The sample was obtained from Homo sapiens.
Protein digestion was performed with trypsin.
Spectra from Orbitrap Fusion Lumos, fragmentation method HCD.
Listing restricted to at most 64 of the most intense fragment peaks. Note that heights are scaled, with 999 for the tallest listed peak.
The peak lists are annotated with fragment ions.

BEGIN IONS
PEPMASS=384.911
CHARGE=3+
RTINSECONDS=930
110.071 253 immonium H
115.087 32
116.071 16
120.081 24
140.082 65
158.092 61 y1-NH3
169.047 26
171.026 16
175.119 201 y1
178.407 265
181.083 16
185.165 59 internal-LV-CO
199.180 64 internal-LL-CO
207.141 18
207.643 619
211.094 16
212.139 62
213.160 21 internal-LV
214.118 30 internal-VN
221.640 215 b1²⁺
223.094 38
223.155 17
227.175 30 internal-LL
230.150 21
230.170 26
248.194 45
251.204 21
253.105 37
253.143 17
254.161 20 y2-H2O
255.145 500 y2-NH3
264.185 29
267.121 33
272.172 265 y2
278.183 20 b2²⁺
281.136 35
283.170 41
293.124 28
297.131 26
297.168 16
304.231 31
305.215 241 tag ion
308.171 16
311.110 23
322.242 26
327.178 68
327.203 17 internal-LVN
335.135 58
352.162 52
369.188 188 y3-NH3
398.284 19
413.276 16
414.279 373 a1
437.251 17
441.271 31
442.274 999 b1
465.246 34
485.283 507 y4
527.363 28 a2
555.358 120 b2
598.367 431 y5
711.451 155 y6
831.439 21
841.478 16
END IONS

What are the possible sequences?
[TMTpro]-HLLVNPR
Match probability: 0.99

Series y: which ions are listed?
y1, y2, y4, y5 and y6.

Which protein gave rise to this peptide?
Actin-related protein 10 (ACTR10, Q9NZ32), residues 79 to 85.